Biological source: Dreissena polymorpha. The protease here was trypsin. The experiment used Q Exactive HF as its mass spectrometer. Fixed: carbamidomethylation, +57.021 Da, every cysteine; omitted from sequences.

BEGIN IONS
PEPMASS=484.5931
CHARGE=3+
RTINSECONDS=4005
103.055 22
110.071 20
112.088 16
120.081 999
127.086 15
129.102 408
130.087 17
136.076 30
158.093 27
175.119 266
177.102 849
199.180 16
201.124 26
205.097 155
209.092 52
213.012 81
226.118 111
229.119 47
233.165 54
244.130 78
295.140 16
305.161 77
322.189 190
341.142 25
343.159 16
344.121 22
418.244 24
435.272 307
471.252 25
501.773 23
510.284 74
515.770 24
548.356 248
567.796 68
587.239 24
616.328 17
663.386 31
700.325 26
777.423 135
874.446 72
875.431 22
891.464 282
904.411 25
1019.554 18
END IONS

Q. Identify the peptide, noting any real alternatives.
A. GFLDKNNDLLFR
How sure: confident

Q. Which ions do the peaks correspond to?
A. Imm-R-17 (112.09); Imm-F (120.08); y1-17 (158.09); y1 (175.12); a2 (177.10); int(LD-28) (201.12); b2 (205.10); int(LD) (229.12); int(DK) (244.13); y2-17 (305.16); y2 (322.19); int(NDL) (343.16); int(NND) (344.12); y3-17 (418.24); y3 (435.27); int(LDKN) (471.25); y8-17(2+) (501.77); y8(2+) (510.28); y4 (548.36); y9(2+) (567.80); y5 (663.39); y6 (777.42); y7-17 (874.45); y7 (891.46); b8 (904.41); y8 (1019.55)

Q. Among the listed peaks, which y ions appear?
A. y1, y2, y3, y4, y5, y6, y7, y8 and y9.

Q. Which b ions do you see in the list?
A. b2 and b8.

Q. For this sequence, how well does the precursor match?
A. The m/z should be 484.5929 in theory, so the error is +0.4 ppm.